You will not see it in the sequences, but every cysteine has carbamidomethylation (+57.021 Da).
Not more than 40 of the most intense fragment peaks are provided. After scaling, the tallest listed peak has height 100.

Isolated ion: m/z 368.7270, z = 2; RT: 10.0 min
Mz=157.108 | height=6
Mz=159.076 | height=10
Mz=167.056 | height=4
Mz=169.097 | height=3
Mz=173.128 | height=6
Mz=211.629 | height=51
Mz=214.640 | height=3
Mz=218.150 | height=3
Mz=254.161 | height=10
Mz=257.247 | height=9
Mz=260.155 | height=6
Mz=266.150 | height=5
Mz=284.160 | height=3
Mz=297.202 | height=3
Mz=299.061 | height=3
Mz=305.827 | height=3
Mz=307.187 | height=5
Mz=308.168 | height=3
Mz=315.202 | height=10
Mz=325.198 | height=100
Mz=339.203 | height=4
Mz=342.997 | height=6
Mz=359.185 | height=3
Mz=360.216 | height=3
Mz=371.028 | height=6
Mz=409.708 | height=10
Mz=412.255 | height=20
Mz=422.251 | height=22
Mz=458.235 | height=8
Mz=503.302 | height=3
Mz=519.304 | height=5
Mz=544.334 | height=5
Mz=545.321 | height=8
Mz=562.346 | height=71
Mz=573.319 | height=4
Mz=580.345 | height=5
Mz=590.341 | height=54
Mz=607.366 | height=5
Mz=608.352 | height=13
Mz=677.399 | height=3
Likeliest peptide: RPAPPAK (secure, 99%)
Modifications: none; Precursor error: +0.4 ppm; Share of listed intensity explained: 76%; Residues whose order the peaks leave open: none
Identified fragments: 218.150 = y2, 315.202 = y3, 412.255 = y4, 580.345 = y6, 254.161 = b2, 325.198 = b3, 422.251 = b4, 211.629 = b4 2+, 519.304 = b5, 260.155 = b5 2+, 590.341 = b6, 307.187 = b3-H2O, 308.168 = b3-NH3, 573.319 = b6-NH3, 297.202 = a3, 562.346 = a6, 360.216 = prec-NH3 2+, 169.097 = internal-PA, 266.150 = internal-PAP

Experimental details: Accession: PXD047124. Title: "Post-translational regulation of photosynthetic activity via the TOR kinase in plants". Species sampled: Nicotiana benthamiana. Recorded for this sample: material: leaf. Proteins were proteolysed with trypsin. The peptide ions were fragmented by HCD; the mass spectrometer was Q Exactive.